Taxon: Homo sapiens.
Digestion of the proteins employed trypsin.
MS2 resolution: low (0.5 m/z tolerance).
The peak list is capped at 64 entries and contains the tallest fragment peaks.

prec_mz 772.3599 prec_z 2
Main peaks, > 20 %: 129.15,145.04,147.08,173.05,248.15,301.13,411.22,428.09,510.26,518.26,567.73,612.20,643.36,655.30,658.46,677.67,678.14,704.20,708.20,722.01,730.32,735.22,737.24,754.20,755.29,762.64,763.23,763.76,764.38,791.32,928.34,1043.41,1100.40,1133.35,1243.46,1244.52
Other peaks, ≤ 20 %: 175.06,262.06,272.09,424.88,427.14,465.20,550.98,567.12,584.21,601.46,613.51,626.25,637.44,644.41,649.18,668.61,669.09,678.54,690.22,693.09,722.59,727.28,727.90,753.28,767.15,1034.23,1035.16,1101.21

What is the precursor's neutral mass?
A neutral mass of 1542.705 Da follows from (m/z − 1.00728) × 2.

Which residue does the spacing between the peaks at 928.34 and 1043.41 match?
Measured gap 115.07 versus residue mass 115.03: a match to aspartate (D).

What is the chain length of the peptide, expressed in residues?
Length: 14 residues.

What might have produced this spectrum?
TAQE(+14.02)GDHGSHVYTK 90%

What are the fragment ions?
y1 147.08
y2 248.15
y3 411.22
y4 510.26
y7 791.32
y8 928.34
y9 1043.41
y10 1100.40
y10²⁺ 550.98
y11 1243.46
y13²⁺ 722.01
b2 173.05
b3 301.13
b7 753.28
b11 1133.35
y1-H2O 129.15
b4-NH3 427.14
b7-H2O 735.22
a2 145.04
precursor-H2O²⁺ 763.76
y10 iso1 1101.21
y11 iso1 1244.52

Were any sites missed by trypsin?
None.

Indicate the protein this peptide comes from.
Alpha-2-macroglobulin (A2M, P01023), residues 1134 to 1147.

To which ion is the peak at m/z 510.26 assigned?
The signal at m/z 510.26 corresponds to y4, namely the last 4 residues (VYTK), charge 1+.